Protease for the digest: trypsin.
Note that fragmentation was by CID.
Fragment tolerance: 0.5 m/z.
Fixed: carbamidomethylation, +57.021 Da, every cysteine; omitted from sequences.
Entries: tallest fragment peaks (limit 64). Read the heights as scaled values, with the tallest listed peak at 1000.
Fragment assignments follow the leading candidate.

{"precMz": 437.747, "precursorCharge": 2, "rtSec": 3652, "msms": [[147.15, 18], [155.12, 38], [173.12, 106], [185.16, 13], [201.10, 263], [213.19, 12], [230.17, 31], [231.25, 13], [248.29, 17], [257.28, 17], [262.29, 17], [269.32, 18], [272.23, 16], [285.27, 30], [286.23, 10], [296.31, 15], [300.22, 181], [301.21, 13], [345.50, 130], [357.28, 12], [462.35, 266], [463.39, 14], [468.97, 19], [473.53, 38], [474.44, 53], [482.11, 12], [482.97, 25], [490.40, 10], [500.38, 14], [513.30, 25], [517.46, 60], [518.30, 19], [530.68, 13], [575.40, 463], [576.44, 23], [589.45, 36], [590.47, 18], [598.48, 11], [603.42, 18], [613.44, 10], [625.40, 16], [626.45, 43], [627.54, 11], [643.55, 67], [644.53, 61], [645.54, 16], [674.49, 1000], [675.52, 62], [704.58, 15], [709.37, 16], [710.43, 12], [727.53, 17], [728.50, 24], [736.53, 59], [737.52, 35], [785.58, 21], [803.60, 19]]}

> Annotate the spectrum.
[(173.12, "a2"), (201.10, "b2"), (300.22, "b3"), (462.35, "y4"), (463.39, "y4 isotope"), (575.40, "y5"), (576.44, "y5 isotope"), (674.49, "y6"), (675.52, "y6 isotope"), (728.50, "b7"), (785.58, "y7-H2O")]

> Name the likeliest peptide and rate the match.
AEVISIDK
Confidence: very strong, 99%

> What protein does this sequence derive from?
Small ribosomal subunit protein bS1 (AZI86_17715, A0A150WFZ1, Bdellovibrio bacteriovorus), residues 514 to 521 (other genes whose proteins hold it: 2).

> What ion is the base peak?
Ion y6 is the peak at m/z 674.49: the last 6 residues (VISIDK), charge 1+.

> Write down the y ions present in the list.
y4, y5 and y6.